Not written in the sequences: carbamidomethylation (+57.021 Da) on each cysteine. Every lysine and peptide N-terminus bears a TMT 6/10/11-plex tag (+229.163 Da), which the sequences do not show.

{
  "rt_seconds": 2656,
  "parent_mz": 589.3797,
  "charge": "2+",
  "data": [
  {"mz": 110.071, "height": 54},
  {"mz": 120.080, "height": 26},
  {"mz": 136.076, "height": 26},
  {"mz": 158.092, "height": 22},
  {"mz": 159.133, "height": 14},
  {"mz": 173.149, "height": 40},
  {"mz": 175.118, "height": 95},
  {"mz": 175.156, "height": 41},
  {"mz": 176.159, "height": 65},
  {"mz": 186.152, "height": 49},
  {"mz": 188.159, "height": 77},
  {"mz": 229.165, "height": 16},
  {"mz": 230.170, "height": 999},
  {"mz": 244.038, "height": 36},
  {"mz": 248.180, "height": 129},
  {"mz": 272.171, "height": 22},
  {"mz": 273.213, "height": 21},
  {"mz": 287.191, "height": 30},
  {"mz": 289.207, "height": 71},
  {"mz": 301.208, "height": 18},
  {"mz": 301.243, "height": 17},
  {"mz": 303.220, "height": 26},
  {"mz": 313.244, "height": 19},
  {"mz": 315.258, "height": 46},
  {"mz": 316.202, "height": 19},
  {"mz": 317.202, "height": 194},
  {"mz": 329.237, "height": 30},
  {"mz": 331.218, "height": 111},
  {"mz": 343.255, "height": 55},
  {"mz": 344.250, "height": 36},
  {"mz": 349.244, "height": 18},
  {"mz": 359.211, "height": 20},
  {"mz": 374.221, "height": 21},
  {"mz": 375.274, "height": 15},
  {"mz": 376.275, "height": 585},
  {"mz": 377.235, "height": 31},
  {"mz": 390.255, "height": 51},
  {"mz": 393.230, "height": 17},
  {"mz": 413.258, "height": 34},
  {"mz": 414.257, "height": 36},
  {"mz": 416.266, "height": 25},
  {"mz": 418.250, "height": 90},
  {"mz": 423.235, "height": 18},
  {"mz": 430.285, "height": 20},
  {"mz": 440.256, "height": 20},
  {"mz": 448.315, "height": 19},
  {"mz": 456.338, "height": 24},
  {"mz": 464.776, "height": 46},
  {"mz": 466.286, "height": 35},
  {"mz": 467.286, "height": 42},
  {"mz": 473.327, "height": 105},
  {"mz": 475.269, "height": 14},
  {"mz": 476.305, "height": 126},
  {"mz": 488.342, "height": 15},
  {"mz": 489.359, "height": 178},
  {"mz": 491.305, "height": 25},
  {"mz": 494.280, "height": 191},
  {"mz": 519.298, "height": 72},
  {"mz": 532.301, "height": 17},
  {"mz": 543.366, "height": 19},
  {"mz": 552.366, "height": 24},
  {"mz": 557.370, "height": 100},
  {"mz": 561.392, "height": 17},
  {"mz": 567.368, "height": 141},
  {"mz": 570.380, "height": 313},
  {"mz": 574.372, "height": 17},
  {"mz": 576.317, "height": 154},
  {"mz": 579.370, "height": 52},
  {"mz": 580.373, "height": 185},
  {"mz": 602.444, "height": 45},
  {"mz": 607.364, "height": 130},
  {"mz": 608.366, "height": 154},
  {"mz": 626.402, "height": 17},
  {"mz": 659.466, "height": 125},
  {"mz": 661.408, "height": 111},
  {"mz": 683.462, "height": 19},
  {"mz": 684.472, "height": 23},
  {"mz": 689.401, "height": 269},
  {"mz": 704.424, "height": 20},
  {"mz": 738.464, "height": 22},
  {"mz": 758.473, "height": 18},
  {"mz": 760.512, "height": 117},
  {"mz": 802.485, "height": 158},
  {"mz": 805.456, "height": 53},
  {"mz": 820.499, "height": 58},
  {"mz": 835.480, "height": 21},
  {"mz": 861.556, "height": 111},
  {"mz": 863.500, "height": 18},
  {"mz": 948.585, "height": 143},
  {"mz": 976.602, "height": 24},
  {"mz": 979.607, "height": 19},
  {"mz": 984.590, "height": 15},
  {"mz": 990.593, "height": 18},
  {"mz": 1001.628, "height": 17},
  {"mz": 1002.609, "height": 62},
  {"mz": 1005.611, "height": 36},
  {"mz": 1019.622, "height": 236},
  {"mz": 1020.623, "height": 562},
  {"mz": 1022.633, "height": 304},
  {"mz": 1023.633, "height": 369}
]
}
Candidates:
- STTGLLK: 99%
Molecular formula: C47[13C]8H98N10[15N]2O15
Monoisotopic mass: 1176.7484 Da
Mass error: -3.0 ppm
Cleavages seen: 6 of 6
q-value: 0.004
Observed mass: 1176.745 Da
Termini: one end was not made by the enzyme
Order not fixed by the main ion series: none
Assignments: intact tag 230.170, y(1) 376.275, b(5) 689.401, b(1) 317.202, prec-H2O(2+) 580.373, y(2) 489.359, b(6) 802.485, b(4) 576.317, y(4) 659.466, y(5) 760.512, a(5) 661.408, y(6) 861.556, b(2) 418.250, b(3) 519.298, a(1) 289.207, a(2) 390.255, y(3) 602.444, a(3) 491.305

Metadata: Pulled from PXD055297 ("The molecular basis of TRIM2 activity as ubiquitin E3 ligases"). The study's record names Homo sapiens and Mus musculus. Conditions of this sample: method: TMT isobaric labelling, high pH reversed-phase fractionation, nanoLC-MS/MS DDA; fraction: fraction 3. The peptides result from digestion with trypsin. Fragmentation mode: HCD.